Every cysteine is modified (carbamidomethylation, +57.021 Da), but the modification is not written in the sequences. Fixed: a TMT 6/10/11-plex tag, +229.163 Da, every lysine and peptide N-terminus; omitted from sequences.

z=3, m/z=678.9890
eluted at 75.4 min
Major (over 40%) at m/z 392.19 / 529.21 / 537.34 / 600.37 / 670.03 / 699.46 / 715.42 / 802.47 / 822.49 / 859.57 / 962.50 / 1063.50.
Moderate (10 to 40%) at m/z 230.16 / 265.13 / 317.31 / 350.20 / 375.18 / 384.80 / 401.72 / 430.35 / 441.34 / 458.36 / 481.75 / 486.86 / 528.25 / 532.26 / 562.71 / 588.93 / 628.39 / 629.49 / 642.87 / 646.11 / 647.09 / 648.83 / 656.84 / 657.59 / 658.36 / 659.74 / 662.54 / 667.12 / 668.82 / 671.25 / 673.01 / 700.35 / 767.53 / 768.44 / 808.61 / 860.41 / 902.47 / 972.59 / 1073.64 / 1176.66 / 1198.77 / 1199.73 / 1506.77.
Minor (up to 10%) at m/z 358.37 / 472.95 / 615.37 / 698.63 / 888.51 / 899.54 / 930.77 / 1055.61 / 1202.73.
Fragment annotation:
b4 699.46
y4 529.21
y9 1063.50
y7 802.47
y8 962.50
b5 859.57
b12 2+ 822.49
b7 2+ 537.34
y3 392.19
b3 600.37
y6 715.42
b6 972.59
y5 628.39
y9 2+ 532.26
y10 2+ 588.93
b6 2+ 486.86
b7 1073.64
y8 2+ 481.75
y10 1176.66
y11 2+ 668.82
precursor-H2O 3+ 673.01
b13 2+ 902.47
b5 M+1 860.41
b4 M+1 700.35
b11 1506.77
y7 2+ 401.72
b1 317.31
y5 M+1 629.49
y3-NH3 375.18
y6 2+ 358.37
y8-H2O 2+ 472.95
b7-H2O 1055.61
Leading candidate: SPWVCLTCSSVHCGR
Estimated confidence: almost certain, 99%
Formula: C82[13C]4H136N25[15N]O25S3 | Mass error: +0.7 ppm | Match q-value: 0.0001 | Taxon: Homo sapiens | Residues the ladder does not order: P2-W3, G14-R15

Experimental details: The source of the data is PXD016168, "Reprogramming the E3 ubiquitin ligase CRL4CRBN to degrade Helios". Taxon: Homo sapiens. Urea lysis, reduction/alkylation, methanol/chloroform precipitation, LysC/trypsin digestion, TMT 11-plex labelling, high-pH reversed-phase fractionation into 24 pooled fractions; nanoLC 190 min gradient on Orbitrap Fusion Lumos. Recorded for this sample: run type: fraction series; strain: Jurkat; material: cells; health: T-cell acute lymphoblastic leukemia cell line; time: 4 hours; tmt channels: vehicle (DMSO) x3, ALV1 1 µM, ALV2 1 µM; fraction: 17. Proteolysis was carried out with trypsin. Instrument: Orbitrap Fusion Lumos; fragmentation: CID. The fragment scans are low resolution (about ±0.5 m/z).